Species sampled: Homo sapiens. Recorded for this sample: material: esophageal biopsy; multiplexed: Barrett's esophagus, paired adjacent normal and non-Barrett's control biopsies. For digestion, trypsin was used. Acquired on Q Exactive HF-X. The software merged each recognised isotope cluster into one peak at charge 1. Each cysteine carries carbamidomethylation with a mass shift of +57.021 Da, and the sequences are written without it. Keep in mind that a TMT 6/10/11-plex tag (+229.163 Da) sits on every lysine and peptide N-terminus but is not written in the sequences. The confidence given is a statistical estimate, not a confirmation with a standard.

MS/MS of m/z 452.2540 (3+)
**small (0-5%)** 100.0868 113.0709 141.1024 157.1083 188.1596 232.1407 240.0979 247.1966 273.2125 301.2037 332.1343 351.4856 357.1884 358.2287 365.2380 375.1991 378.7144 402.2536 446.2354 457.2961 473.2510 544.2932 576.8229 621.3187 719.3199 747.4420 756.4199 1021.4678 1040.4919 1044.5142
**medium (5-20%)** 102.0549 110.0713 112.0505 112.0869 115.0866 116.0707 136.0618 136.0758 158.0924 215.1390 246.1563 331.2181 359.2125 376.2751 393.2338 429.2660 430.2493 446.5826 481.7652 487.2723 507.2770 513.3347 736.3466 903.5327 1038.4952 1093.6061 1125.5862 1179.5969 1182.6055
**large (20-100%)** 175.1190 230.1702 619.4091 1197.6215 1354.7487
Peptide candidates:
1) YNNDKSR: 98%
Molecular formula: C52[13C]8H97N15[15N]2O18
Monoisotopic mass: 1353.7407 Da
Precursor mass error: -0.4 ppm
Matched intensity: 50%
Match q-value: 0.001
Measured neutral mass: 1353.740 Da
Labelled peaks: 1354.75 prec | 230.17 cleaved tag | 175.12 y1 | 619.41 y3 | 736.35 b4 | 359.21 y4-NH3^2 | 112.09 R-NH3 immonium | 158.09 y1-NH3 | 136.08 Y immonium | 507.28 b2 | 393.23 b1 | 1093.61 b5 | 446.58 prec-NH3^3 | 481.77 y6^2 | 621.32 b3 | 157.11 y1-H2O | 365.24 a1 | 719.32 b4-NH3 | 301.20 y3-H2O^2 | 473.25 y6-NH3^2